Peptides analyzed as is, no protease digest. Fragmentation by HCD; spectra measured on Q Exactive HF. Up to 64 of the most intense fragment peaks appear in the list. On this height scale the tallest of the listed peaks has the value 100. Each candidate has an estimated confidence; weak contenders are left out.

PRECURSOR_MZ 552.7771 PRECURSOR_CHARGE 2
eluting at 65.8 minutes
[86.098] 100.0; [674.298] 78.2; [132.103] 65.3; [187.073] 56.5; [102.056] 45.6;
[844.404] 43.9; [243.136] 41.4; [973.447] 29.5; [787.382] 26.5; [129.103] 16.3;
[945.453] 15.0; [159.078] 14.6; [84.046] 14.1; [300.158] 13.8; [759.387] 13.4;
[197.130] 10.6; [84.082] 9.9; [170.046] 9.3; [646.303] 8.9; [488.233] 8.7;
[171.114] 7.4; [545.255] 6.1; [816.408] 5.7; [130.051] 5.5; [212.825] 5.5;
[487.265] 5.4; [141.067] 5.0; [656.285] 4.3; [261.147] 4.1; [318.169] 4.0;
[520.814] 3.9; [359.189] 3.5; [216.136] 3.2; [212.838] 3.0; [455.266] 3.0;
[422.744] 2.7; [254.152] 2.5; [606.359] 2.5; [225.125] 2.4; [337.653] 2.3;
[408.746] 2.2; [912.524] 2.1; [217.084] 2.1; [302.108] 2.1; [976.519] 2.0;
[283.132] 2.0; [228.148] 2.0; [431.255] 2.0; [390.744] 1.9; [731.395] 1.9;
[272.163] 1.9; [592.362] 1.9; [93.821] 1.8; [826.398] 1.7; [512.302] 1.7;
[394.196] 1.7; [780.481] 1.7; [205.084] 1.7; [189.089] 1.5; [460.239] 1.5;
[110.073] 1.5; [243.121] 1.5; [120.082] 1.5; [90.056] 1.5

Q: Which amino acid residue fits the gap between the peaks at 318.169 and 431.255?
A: The gap equals 113.086 and corresponds to leucine or isoleucine (L/I), which has a residue mass of 113.084.

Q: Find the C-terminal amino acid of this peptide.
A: Leucine or isoleucine, L/I.

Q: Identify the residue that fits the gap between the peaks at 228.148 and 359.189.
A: For a gap of 131.041, the match is methionine (M), with residue mass 131.040.

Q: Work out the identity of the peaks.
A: {"132.103": "y1", "261.147": "y2", "318.169": "y3", "431.255": "y4", "228.148": "b2", "359.189": "b3", "488.233": "b4", "545.255": "b5", "674.298": "b6", "337.653": "b6^2+", "787.382": "b7", "394.196": "b7^2+", "844.404": "b8", "973.447": "b9", "243.136": "y2-18", "300.158": "y3-18", "656.285": "b6-18", "826.398": "b8-18", "460.239": "a4", "646.303": "a6", "759.387": "a7", "816.408": "a8", "945.453": "a9", "159.078": "internal EG-28", "171.114": "internal LG", "187.073": "internal EG", "84.046": "E-18 immonium", "86.098": "L/I immonium", "102.056": "E immonium"}

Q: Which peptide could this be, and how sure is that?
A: RAMEGELGEL - 99%

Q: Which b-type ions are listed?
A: b2, b3, b4, b5, b6, b7, b8 and b9.

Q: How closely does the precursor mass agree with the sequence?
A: That is an error of +10.4 ppm, since the calculated m/z is 552.7713.

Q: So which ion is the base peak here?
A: Assignment for m/z 86.098: L/I immonium, i.e. the immonium ion of leucine or isoleucine.

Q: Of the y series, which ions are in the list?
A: y1, y2, y3 and y4.